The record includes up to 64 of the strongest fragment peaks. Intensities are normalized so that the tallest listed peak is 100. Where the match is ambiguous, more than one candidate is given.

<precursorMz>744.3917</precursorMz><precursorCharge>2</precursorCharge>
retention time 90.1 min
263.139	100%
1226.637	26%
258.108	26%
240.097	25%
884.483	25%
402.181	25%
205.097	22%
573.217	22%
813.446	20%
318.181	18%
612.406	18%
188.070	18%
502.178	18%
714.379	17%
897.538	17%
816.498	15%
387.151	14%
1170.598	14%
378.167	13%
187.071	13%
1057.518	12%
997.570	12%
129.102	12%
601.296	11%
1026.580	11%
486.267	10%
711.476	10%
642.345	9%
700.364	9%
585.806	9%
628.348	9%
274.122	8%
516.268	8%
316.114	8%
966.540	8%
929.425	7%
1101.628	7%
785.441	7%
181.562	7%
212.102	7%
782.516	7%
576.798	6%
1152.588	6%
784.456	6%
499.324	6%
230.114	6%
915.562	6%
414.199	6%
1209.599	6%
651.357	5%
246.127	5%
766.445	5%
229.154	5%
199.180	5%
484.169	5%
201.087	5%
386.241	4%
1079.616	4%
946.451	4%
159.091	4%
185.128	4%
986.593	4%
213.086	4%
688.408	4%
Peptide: (ac)-GSAEDAVKEKLLW
Estimated confidence: very high, 99%
PTMs: acetylation on the N-terminus | Theoretical neutral mass: 1486.7668 Da | Precursor error: +1.4 ppm | Species: Homo sapiens | Neutral mass: 1486.769 Da
Fragment ions:
159.091 Imm-W
187.071 b2
205.097 y1
230.114 a3
240.097 b3-H2O
258.108 b3
316.114 int AED
318.181 y2
386.241 int KEK
387.151 b4
484.169 b5-H2O
499.324 int KEKL
502.178 b5
573.217 b6
576.798 b11-H2O(2+)
585.806 b11(2+)
642.345 b12(2+)
651.357 y11(2+)
688.408 y5
816.498 y6
915.562 y7
929.425 b9
986.593 y8
1057.518 b10
1101.628 y9
1152.588 b11-H2O
1170.598 b11
Probably co-isolated: NSGKVDIVAINDPF (2+, m/z 744.89): y2 263.139, y3 378.167, b5 486.267, b6 601.296, b7 714.379, b8 813.446, b9 884.483, b10 997.570, b12 1226.637

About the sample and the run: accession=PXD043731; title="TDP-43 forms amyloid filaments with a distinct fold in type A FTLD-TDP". Source organism: Homo sapiens. Digested with chymotrypsin. MS instrument: Orbitrap Eclipse | fragmentation: HCD.